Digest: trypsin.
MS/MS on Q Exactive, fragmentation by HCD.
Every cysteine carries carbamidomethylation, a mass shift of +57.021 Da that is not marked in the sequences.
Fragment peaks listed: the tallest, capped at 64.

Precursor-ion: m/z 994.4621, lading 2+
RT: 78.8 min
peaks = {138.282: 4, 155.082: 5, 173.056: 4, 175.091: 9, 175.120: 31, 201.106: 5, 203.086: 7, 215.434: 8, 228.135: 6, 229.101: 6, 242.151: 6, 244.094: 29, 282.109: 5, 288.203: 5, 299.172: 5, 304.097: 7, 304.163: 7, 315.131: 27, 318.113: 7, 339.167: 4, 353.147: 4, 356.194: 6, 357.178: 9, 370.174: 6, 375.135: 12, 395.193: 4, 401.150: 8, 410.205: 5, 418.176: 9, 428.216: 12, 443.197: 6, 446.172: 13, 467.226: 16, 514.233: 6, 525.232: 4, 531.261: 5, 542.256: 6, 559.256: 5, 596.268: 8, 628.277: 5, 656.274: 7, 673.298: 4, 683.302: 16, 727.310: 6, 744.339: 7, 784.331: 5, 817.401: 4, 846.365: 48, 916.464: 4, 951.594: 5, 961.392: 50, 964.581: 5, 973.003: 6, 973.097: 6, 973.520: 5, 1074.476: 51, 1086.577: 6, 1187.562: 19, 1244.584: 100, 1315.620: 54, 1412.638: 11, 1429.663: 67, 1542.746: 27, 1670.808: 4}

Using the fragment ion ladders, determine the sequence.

Since the precursor at m/z 994.4621 has charge 2+, its neutral mass is 1986.910 Da.

y ions in order from the C-terminus, measured from water plus a proton (19.018):
y1 175.120: +156.102 = R
y2 304.163: +129.043 = E
y3 467.226: +163.063 = Y
y4 596.268: +129.042 = E
y5 683.302: +87.034 = S
y6 846.365: +163.063 = Y
y7 961.392: +115.027 = D
y8 1074.476: +113.084 = L/I
y9 1187.562: +113.086 = L/I
y10 1244.584: +57.022 = G
y11 1315.620: +71.036 = A
y12 1429.663: +114.043 = N
y13 1542.746: +113.083 = L/I
y 1670.808: +128.062 = possibly Q, or A + G
Interval from the last y ion to the full peptide (MH+): 317.11 = possibly M + W

b series (read from the N-terminus; start 1.007, a proton):
b2 203.086: +202.079 = possibly A + M, or D + S, or T + T
b3 318.113: +115.027 = D
b4 375.135: +57.022 = G
b5 446.172: +71.037 = A
b6 559.256: +113.084 = L/I
b7 673.298: +114.042 = N
b8 744.339: +71.041 = A

What the steps support is {202.079}DGALNAGLLDYSEYER; they leave the rest open. L = Leu or Ile.

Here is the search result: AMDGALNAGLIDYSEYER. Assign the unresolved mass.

The gap of 202.079 is AM, calculated 202.078.
The whole peptide comes to 1986.899 Da, against 1986.910 measured.

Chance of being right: 99%
Labelled peaks:
173.056 int. DG
175.091 a2
175.120 y1
203.086 b2
228.135 int. LN
242.151 int. GAL
244.094 int. DGA
299.172 int. ALN
304.097 int. MDG
304.163 y2
318.113 b3
356.194 int. GALN
357.178 int. DGAL
375.135 b4
418.176 a5
446.172 b5
467.226 y3
531.261 a6
559.256 b6
596.268 y4
656.274 b7-NH3
673.298 b7
683.302 y5
727.310 b8-NH3
744.339 b8
784.331 b9-NH3
846.365 y6
961.392 y7
1074.476 y8
1187.562 y9
1244.584 y10
1315.620 y11
1412.638 y12-NH3
1429.663 y12
1542.746 y13
1670.808 y15